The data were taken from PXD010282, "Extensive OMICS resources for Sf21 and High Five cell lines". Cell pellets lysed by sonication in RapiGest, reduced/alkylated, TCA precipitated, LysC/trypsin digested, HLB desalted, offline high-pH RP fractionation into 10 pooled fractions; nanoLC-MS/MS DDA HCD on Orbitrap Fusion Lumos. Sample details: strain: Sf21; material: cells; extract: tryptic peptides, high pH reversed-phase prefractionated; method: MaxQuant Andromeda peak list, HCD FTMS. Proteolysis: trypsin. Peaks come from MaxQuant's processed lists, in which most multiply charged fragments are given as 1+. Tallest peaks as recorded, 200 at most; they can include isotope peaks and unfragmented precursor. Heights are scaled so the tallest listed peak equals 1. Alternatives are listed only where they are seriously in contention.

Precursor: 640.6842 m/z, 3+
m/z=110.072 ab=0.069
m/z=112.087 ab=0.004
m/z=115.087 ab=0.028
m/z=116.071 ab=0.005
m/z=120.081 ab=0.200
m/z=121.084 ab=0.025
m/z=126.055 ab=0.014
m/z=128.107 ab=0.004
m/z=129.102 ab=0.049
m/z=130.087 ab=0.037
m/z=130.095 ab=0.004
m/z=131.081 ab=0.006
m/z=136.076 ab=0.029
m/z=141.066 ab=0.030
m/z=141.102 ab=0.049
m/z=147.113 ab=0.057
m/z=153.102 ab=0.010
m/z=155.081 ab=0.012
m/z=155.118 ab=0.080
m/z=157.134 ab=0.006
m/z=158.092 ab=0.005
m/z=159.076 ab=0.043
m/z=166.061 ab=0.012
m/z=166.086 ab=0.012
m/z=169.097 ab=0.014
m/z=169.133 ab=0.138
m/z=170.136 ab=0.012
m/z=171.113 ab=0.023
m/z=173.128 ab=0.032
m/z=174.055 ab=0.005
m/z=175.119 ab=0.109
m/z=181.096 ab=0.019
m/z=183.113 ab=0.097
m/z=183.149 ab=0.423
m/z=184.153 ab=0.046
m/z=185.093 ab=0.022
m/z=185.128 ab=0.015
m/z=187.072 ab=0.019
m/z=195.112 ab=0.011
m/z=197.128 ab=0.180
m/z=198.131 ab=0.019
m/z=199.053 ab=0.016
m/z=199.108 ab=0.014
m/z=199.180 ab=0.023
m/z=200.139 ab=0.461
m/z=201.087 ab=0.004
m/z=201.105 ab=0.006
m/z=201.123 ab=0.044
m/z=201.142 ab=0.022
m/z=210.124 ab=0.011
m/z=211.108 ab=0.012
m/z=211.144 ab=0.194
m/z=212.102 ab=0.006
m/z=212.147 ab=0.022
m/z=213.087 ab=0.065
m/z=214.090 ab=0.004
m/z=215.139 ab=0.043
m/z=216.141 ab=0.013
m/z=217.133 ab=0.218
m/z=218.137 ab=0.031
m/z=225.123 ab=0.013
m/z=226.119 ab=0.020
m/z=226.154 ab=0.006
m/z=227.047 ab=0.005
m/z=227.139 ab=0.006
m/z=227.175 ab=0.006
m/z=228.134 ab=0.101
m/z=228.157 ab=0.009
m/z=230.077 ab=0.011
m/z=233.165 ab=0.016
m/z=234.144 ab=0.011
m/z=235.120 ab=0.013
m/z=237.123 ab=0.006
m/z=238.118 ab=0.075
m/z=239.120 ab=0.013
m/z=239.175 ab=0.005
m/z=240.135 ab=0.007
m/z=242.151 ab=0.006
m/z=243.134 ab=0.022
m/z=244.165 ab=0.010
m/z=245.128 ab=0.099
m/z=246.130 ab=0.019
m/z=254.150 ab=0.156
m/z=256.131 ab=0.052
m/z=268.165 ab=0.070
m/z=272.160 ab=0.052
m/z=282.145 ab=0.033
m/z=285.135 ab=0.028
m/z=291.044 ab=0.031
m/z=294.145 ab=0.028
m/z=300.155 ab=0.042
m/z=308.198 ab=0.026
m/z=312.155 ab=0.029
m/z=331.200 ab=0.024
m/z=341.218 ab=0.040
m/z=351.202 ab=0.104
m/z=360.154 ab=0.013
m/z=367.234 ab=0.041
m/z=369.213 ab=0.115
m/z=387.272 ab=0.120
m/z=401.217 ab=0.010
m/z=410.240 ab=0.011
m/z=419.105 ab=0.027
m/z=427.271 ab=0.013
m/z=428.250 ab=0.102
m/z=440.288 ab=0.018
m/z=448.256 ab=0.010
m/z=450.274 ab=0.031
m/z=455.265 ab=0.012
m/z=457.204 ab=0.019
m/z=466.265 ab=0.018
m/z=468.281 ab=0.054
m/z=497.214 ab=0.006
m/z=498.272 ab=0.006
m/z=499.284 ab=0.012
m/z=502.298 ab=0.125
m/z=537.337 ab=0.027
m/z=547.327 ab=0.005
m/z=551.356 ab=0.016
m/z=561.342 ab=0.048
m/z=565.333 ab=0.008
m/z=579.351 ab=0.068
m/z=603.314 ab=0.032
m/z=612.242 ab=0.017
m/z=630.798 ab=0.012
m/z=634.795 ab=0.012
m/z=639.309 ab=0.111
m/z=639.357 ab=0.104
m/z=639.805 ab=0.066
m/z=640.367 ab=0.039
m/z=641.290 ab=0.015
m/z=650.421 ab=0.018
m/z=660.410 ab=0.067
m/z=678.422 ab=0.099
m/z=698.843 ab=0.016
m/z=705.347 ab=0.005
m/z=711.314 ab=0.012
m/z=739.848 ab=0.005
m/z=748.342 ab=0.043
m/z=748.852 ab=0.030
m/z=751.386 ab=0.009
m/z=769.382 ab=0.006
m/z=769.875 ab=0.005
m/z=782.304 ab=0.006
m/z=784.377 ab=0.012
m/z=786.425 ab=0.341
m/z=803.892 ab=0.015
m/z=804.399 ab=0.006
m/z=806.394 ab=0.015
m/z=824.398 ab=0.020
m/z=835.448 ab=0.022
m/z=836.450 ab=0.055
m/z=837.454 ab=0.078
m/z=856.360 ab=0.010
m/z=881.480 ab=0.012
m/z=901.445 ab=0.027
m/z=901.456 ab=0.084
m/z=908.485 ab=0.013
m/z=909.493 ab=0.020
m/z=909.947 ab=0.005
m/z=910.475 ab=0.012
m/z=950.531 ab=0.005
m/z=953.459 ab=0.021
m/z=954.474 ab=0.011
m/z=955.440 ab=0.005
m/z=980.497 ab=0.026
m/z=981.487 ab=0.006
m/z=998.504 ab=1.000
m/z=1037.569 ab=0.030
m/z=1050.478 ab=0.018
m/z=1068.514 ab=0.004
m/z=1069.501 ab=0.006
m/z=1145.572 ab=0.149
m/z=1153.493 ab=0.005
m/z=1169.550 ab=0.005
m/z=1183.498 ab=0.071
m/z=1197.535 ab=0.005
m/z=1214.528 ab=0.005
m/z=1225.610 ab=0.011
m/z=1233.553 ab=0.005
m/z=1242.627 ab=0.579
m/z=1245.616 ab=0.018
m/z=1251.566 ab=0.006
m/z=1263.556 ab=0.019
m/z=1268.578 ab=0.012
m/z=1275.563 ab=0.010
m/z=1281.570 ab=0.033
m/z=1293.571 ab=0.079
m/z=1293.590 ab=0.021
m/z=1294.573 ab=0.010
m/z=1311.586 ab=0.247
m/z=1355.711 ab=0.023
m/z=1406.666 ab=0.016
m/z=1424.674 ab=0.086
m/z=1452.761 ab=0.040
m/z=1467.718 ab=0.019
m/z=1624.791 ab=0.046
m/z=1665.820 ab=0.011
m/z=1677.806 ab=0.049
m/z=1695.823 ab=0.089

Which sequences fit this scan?
VPIGTPLPFPDFHDVLR, 85%; VPIGTPLPFPDFHDVIR, 15%

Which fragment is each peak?
y1 at 175.119, y3 at 387.272, y4 at 502.298, y6 at 786.425, y7 at 901.456, y8 at 998.504, y9 at 1145.572, y10 at 1242.627, y11 at 1355.711, y12 at 1452.761, b2 at 197.128, b4 at 367.234, b5 at 468.281, b6 at 565.333, b7 at 678.422, y1-NH3 at 158.092, y8-H2O at 980.497, y8-NH3 at 981.487, y10-NH3 at 1225.610, b5-H2O at 450.274, b6-H2O at 547.327, b7-H2O at 660.410, a2 at 169.133, a5 at 440.288, a6 at 537.337, a7 at 650.421, int GT-CO at 131.081, int GT-H2O at 141.066, int GT at 159.076, int IG at 171.113, int TP-H2O at 181.096, int PI-CO at 183.149, int PD-CO at 185.093, int TP at 199.108, int PI at 211.144, int PD at 213.087, int PF-CO at 217.133, int GTP-H2O at 238.118, int PF at 245.128, int IGT-H2O at 254.150, int GTP at 256.131, int PIG at 268.165, int IGT at 272.160, int FH at 285.135, int PLP at 308.198, int FPD at 360.154, int PIGT at 369.213, int PLPF at 455.265, int PIGTP at 466.265, int PDFH at 497.214, int PIGTPL at 579.351, int PDFHD at 612.242, int PDFHDV at 711.314, imm(H) at 110.072, imm(R-NH3) at 112.087, imm(F) at 120.081, imm(F) 13C at 121.084, a2 13C at 170.136, int PI-CO 13C at 184.153, b2 13C at 198.131, int PI 13C at 212.147, int PD 13C at 214.090, int PF-CO 13C at 218.137, int GTP-H2O 13C at 239.120, int PF 13C at 246.130

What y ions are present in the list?
y1, y3, y4, y6, y7, y8, y9, y10, y11 and y12.

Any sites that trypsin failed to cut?
There are none.